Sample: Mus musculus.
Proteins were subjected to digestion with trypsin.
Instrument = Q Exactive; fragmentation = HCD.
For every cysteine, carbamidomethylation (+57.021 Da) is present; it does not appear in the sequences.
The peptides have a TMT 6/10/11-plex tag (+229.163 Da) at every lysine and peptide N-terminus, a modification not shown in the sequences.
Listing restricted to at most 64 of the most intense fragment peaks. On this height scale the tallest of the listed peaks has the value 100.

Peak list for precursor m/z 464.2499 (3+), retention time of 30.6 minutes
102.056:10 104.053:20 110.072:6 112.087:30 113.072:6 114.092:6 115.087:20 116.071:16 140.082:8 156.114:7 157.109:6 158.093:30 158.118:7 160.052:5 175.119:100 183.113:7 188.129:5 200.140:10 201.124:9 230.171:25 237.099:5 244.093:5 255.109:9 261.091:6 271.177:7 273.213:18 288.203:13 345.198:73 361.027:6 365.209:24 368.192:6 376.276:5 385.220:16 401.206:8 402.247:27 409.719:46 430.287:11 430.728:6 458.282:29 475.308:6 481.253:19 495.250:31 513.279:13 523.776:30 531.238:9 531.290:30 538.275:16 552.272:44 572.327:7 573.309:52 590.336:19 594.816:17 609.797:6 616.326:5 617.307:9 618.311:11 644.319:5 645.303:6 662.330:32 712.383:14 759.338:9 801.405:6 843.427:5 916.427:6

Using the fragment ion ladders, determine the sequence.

The precursor is at m/z 464.2499, its charge is 3+, and its neutral mass is 1389.728 Da.

Stepping through the y ions from the C-terminus, beginning from water plus a proton (19.018):
y1 175.119: +156.101 = R
y2 288.203: +113.084 = L/I
y3 402.247: +114.044 = N
y4 531.290: +129.043 = E
y5 662.330: +131.040 = M
From the final y ion to the whole peptide (MH+): 728.41 = residues not identified by this step

b-ion ladder, read starting at the N-terminus, from a single proton (1.007):
b1 345.198: +344.191 = D with the terminal +229.16
b2 458.282: +113.084 = L/I
b3 573.309: +115.027 = D

Given the precursor mass, the b ion at 573.309 and the y ion at 662.330 break bonds that are 156.10 apart: R

This spectrum was matched to DLDRMENIR, which has a computed mass of 1389.724 Da. The masses do not tell L from I, so that choice is not read from the ladders.

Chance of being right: 99%
Ion assignments: {"immonium E": 102.06, "immonium M": 104.05, "immonium R-NH3": 112.09, "y1-H2O": 157.11, "y1-NH3": 158.09, "y1": 175.12, "tag ion": 230.17, "int EN": 244.09, "int ME": 261.09, "y2-NH3": 271.18, "y2": 288.20, "b1": 345.20, "b4++": 365.21, "y3-NH3": 385.22, "y6-NH3++": 401.21, "y3": 402.25, "y6++": 409.72, "a2": 430.29, "b5++": 430.73, "b2": 458.28, "b6++": 495.25, "y4-H2O": 513.28, "y8++": 523.78, "int RMEN": 531.24, "y4": 531.29, "b7++": 552.27, "b3": 573.31, "y5-H2O": 644.32, "y5-NH3": 645.30, "y5": 662.33, "b4-NH3": 712.38, "y6-NH3": 801.41, "b5-NH3": 843.43, "y7-NH3": 916.43}